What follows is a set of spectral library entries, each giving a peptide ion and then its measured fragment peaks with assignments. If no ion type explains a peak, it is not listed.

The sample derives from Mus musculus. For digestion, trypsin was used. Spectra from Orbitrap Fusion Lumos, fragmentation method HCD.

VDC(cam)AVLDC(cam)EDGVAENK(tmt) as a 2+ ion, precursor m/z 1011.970
133.043 31 imm C(cam)
143.118 5 internal AV-CO
171.113 7 internal AV
204.080 16 internal C(cam)A-CO
215.103 16 b2
230.170 69 intact tag
232.075 30 internal C(cam)A
276.065 24 internal DC(cam)
290.080 7 internal C(cam)E
331.143 39 internal C(cam)AV
347.102 59 internal DC(cam)A
347.138 8 a3
375.133 51 b3
376.276 42 y1
405.108 9 internal DC(cam)E
418.175 19 a4
446.171 62 b4
473.292 7 y2-NH3
490.319 69 y2
517.244 8 a5
545.239 11 b5
601.351 7 y3-H2O
619.361 46 y3
673.374 4 y4-NH3
690.398 100 y4
789.467 13 y5
828.477 5 y6-H2O
846.488 72 y6
961.515 32 y7
1072.547 6 y8-H2O
1073.548 7 y8-H2O isotope
1090.558 16 y8
1091.560 18 y8 isotope
1233.569 6 y9-NH3
1234.562 6 y9-NH3 isotope
1250.588 26 y9
1251.591 37 y9 isotope
1347.604 7 y10-H2O
1348.603 11 y10-H2O isotope
1365.615 32 y10
1478.698 22 y11
Reliability: 99%

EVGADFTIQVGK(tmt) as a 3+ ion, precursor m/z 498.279
120.081 11 imm F
187.071 2 internal AD
187.144 4 internal TI-CO
200.139 4 internal QV-CO
201.123 17 a2
211.108 8 b2-H2O
215.139 3 internal TI
228.134 2 internal QV
229.118 3 b2
230.170 14 intact tag
231.113 5 internal FT-H2O
235.108 6 internal DF-CO
242.150 2 internal IQ
244.093 15 internal GAD
249.123 4 internal FT
263.103 3 internal DF
268.129 4 b3-H2O
286.140 2 b3
339.166 5 b4-H2O
343.161 4 internal VGAD
346.140 10 internal DFT-H2O
357.177 2 b4
364.151 4 internal DFT
376.276 21 y1
422.240 2 y10+++
433.298 100 y2
454.194 11 b5-H2O
472.204 2 b5
532.366 47 y3
642.414 3 y4-H2O
643.398 15 y4-NH3
660.425 16 y4
702.310 4 b7-H2O
773.509 2 y5
Reliability: 99%